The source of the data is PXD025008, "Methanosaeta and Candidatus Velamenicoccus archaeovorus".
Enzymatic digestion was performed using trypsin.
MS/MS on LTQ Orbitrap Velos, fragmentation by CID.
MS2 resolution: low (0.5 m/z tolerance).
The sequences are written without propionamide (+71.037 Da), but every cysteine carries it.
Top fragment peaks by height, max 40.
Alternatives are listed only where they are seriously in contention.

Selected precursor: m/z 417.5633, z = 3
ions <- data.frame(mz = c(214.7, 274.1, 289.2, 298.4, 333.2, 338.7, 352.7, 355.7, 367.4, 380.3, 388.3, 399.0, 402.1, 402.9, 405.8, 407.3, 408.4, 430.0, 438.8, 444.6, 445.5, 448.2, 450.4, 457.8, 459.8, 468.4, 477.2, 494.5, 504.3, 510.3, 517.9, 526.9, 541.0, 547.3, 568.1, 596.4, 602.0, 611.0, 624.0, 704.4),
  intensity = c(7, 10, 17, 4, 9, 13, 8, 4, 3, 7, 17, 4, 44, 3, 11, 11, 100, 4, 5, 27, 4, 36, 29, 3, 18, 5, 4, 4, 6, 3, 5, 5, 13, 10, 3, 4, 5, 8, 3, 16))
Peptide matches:
1. GIKEIYVDGTR (0.99)
PTMs: none; Precursor error: +1.1 ppm; Intensity explained: 36%; Measured neutral mass: 1249.668 Da
Labelled peaks:
402.1,b7(2+)
448.2,y4
459.8,b8(2+)
704.4,b6
541.0,y9(2+)
274.1,y5(2+)
547.3,y5
333.2,y3
352.7,b6(2+)
214.7,b4(2+)
355.7,y6(2+)